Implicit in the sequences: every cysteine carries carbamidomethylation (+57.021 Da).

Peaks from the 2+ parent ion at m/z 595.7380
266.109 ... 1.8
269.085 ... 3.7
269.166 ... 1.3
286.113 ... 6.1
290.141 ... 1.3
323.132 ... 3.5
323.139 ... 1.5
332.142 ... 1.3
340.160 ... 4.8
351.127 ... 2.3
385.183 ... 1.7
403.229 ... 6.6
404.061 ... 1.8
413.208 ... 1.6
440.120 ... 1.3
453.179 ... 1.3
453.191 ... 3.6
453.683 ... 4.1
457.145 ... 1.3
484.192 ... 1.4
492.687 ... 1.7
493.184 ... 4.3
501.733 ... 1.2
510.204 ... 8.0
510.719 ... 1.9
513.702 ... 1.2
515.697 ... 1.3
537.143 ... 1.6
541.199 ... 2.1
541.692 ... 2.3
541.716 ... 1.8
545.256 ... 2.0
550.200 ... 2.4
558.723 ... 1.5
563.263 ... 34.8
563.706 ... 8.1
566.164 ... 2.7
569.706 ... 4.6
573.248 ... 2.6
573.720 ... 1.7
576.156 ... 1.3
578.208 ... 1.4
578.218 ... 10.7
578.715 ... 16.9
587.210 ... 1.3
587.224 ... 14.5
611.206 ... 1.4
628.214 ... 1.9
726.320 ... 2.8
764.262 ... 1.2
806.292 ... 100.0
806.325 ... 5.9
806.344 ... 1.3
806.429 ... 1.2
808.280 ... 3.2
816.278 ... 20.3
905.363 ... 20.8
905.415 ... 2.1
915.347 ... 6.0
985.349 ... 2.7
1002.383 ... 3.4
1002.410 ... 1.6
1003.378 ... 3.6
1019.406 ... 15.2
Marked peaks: 290.141 y2 | 403.229 y3 | 563.263 y4 | 806.292 y5 | 905.363 y6 | 453.179 y6²⁺ | 1019.406 y7 | 510.204 y7²⁺ | 286.113 b3 | 385.183 b4 | 628.214 b5 | 545.256 y4-H2O | 1002.383 y7-NH3 | 558.723 y8-NH3²⁺ | 269.085 b3-NH3 | 587.224 p-NH3²⁺ | 457.145 int NVY[+79.9663] | 1003.378 y7-NH3 isotope
Possible peptides:
  GNNVY[+79.9663]CLDR - confident, 99%
Share of listed intensity explained: 60%
Bonds covered: 6 of 8
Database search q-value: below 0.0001
Protein: Coatomer subunit alpha (COPA, P53621)
Residues: 575-583
Residues the ladder does not order: G1-N2, D8-R9

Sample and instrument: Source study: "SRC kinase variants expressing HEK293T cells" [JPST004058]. This one is from Homo sapiens. Sample details: strain: HEK293T; material: cell lysate; extract: TiO2 phosphopeptide enrichment. Proteolysis: trypsin.